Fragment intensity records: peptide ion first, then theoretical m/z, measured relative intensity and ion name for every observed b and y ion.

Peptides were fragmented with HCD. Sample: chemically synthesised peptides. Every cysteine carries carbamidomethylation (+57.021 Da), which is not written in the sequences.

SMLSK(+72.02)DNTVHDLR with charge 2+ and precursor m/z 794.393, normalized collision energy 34
175.1190[32] "y1"
219.0798[66] "b2"
288.2030[100] "y2"
332.1638[15] "b3"
403.2299[25] "y3"
419.1959[6] "b4"
540.2889[35] "y4"
628.8151[19] "y10++"
639.3573[20] "y5"
685.3572[10] "y11++"
740.4050[14] "y6"
854.4479[38] "y7"
969.4749[66] "y8"
1169.5909[32] "y9"
1256.6229[79] "y10"
1300.5837[7] "b11"
1369.7070[25] "y11"

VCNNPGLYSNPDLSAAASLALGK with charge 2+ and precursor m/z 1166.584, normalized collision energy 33
147.1128[10] "y1"
204.1343[31] "y2"
260.1064[39] "b2"
317.2183[33] "y3"
374.1493[14] "b3"
388.2554[31] "y4"
488.1922[27] "b4"
501.3395[12] "y5"
588.3715[33] "y6"
659.4086[26] "y7"
730.4457[24] "y8"
755.3505[12] "b7"
801.4828[12] "y9"
888.5149[29] "y10"
918.4138[9] "b8"
922.9913[7] "y19++"
1001.5990[20] "y11"
1119.4888[4] "b10"
1213.6787[100] "y13"
1327.7216[14] "y14"
1414.7537[36] "y15"
1577.8170[25] "y16"
1747.9225[6] "y18"
1844.9752[16] "y19"

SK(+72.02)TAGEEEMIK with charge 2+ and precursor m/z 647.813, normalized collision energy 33
147.1128[33] "y1"
260.1969[17] "y2"
288.1554[65] "b2"
389.2031[30] "b3"
391.2374[18] "y3"
460.2402[2] "b4"
520.2800[11] "y4"
649.3225[13] "y5"
778.3651[3] "y6"
835.3866[41] "y7"
906.4237[44] "y8"
1007.4714[100] "y9"

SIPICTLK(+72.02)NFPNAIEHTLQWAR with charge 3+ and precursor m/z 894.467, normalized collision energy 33
175.1190[19] "y1"
201.1234[16] "b2"
246.1561[11] "y2"
298.1761[11] "b3"
337.1927[2] "y5++"
411.2602[3] "b4"
432.2354[20] "y3"
456.2459[10] "y7++"
571.2908[2] "b5"
577.3093[5] "y9++"
612.8278[2] "y10++"
669.8493[7] "y11++"
673.3780[23] "y5"
718.3757[51] "y12++"
774.4257[28] "y6"
791.9099[19] "y13++"
821.4371[12] "b14++"
848.9313[15] "y14++"
885.9584[3] "b15++"
911.4846[49] "y7"
948.9894[17] "y15++"
1005.5314[8] "y16++"
1040.5272[59] "y8"
1056.0553[11] "y17++"
1153.6113[27] "y9"
1224.6484[15] "y10"
1254.1412[14] "b21++"
1338.6913[17] "y11"
1435.7440[100] "y12"
1582.8125[15] "y13"
1641.8669[4] "b14"
1696.8555[18] "y14"
1896.9716[4] "y15"

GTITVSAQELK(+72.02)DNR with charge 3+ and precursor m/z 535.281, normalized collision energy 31
159.0764[43] "b2"
175.1190[39] "y1"
272.1605[30] "b3"
289.1619[70] "y2"
302.6561[17] "y4++"
359.1981[25] "y5++"
373.2082[22] "b4"
404.1888[63] "y3"
472.2766[12] "b5"
487.7487[9] "y7++"
559.3086[2] "b6"
566.7833[2] "y9++"
604.3049[100] "y4"
630.3457[4] "b7"
658.3406[1] "b12++"
715.3621[2] "b13++"
717.3890[66] "y5"
846.4316[60] "y6"
887.4469[5] "b9"
974.4902[14] "y7"
1000.5309[1] "b10"
1045.5272[15] "y8"
1132.5593[31] "y9"
1231.6277[3] "y10"
1332.6754[1] "y11"

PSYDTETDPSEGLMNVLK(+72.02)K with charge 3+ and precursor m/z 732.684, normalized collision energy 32
147.1128[100] "y1"
185.0921[43] "b2"
347.2289[59] "y2"
348.1554[16] "b3"
402.7360[4] "y6++"
460.3130[29] "y3"
463.1823[21] "b4"
559.3813[15] "y4"
564.2300[7] "b5"
595.8261[5] "y10++"
644.3525[22] "y11++"
673.4243[21] "y5"
693.2726[26] "b6"
794.3203[14] "b7"
804.4648[50] "y6"
867.4349[5] "y15++"
909.3472[63] "b8"
974.5703[28] "y8"
1006.4800[6] "y17++"
1093.4320[2] "b10"
1103.6129[7] "y9"
1190.6449[11] "y10"
1222.4746[2] "b11"
1279.4961[11] "b12"
1287.6978[2] "y11"
1392.5802[1] "b13"

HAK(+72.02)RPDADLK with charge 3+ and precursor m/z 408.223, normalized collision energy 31
147.1128[41] "y1"
209.1033[14] "b2"
260.1969[40] "y2"
283.1639[3] "b4++"
331.6903[1] "b5++"
375.2238[1] "y3"
389.2037[11] "b6++"
424.7223[4] "b7++"
482.2358[100] "b8++"
507.7826[1] "y8++"
538.7778[6] "b9++"
543.3011[6] "y9++"
561.2878[1] "y5"
565.3205[1] "b4"
658.3406[1] "y6"
777.4002[1] "b6"
848.4373[1] "b7"
963.4643[3] "b8"

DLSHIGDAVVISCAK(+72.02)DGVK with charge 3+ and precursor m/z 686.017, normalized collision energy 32
147.1128[42] "y1"
229.1183[12] "b2"
303.2027[25] "y3"
316.1503[1] "b3"
345.1951[2] "y6++"
405.1931[12] "b8++"
418.2296[9] "y4"
453.2092[2] "b4"
454.7273[10] "b9++"
468.7264[8] "y8++"
504.2614[6] "b10++"
566.2933[19] "b5"
618.3457[19] "y5"
623.3148[12] "b6"
659.8554[1] "y12++"
689.3828[17] "y6"
738.3417[10] "b7"
809.3788[62] "b8"
819.9114[7] "b15++"
877.4249[4] "b16++"
908.4472[100] "b9"
1007.5156[29] "b10"
1049.5295[1] "y9"
1120.5997[3] "b11"

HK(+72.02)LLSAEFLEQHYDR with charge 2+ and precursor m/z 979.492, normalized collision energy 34
175.1190[62] "y1"
338.1823[100] "b2"
451.2664[22] "b3"
718.3267[22] "y5"
960.4534[12] "y7"
1107.5217[22] "y8"
1236.5643[15] "y9"
1307.6014[28] "y10"
1394.6335[54] "y11"
1507.7175[40] "y12"
1620.8016[73] "y13"
1820.9177[15] "y14"

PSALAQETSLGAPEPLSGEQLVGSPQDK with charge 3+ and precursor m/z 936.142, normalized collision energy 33
147.1128[19] "y1"
185.0921[7] "b2"
256.1292[16] "b3"
262.1397[16] "y2"
369.2133[16] "b4"
390.1983[6] "y3"
422.2322[4] "y8++"
440.2504[19] "b5"
487.2511[100] "y4"
568.3090[18] "b6"
574.2831[22] "y5"
631.3046[86] "y6"
697.3515[17] "b7"
727.8779[24] "y14++"
730.3730[53] "y7"
798.3992[11] "b8"
843.4570[20] "y8"
885.4312[13] "b9"
904.9549[8] "y18++"
971.5156[16] "y9"
998.5153[8] "b10"
1055.5367[10] "b11"
1100.5582[8] "y10"
1126.5739[21] "b12"
1157.5797[28] "y11"
1244.6117[42] "y12"
1352.6692[13] "b14"
1357.6958[9] "y13"
1454.7485[37] "y14"
1562.8060[4] "b16"
1680.8439[11] "y16"

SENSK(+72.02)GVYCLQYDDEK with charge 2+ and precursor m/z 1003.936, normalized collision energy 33
147.1128[34] "y1"
217.0819[81] "b2"
276.1554[28] "y2"
331.1248[34] "b3"
391.1823[27] "y3"
418.1569[22] "b4"
506.2093[46] "y4"
669.2726[100] "y5"
797.3312[36] "y6"
910.4153[35] "y7"

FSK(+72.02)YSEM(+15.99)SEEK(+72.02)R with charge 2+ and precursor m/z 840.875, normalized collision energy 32
175.1190[42] "y1"
235.1077[10] "b2"
375.2350[24] "y2"
434.1975[3] "y6++"
435.2238[66] "b3"
481.2022[4] "b7++"
498.7188[3] "y7++"
504.2776[13] "y3"
542.2348[2] "y8++"
589.2395[2] "b9++"
598.2871[6] "b4"
623.7664[7] "y9++"
633.3203[11] "y4"
685.3192[1] "b5"
720.3522[38] "y5"
723.8245[15] "y10++"
767.3405[2] "y11++"
814.3618[1] "b6"
867.3876[26] "y6"
996.4302[23] "y7"
1048.4292[2] "b8"
1083.4623[100] "y8"
1177.4718[1] "b9"
1246.5256[72] "y9"
1446.6417[1] "y10"
1506.6305[1] "b11"
1533.6737[1] "y11"